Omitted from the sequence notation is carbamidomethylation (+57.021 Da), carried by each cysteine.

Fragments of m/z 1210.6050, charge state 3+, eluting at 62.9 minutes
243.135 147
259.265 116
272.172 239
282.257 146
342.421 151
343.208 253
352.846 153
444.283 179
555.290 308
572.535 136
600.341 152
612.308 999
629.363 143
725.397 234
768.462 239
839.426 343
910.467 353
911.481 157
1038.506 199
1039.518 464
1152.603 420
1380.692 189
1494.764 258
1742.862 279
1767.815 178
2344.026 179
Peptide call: ALEADDLQSLLIEYAELTM(ox)NDILEANIGPDAPR
Chance of being right: 90%
Calculated mass: 3628.7818 Da; Share of listed intensity explained: 71%; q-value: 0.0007; Observed mass: 3628.793 Da; Residues whose order the peaks leave open: A1-L17, T18-M19, D21-I22, P29-D30, P32-R33
Ion assignments:
243.135 147 LE internal
259.265 116 ?
272.172 239 y2
282.257 146 ?
342.421 151 ?
343.208 253 y3
352.846 153 ?
444.283 179 ?
555.290 308 y5
572.535 136 ?
600.341 152 ?
612.308 999 y6
629.363 143 ?
725.397 234 y7
768.462 239 ?
839.426 343 y8
910.467 353 y9
911.481 157 ?
1038.506 199 b10-H2O
1039.518 464 y10
1152.603 420 y11
1380.692 189 y13
1494.764 258 y14
1742.862 279 y16
1767.815 178 ?
2344.026 179 ?

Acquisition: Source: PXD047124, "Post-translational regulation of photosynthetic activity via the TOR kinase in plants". Taxonomy: Nicotiana benthamiana. The proteins were cleaved with trypsin. Peptides were fragmented with HCD and the spectra were recorded on Q Exactive.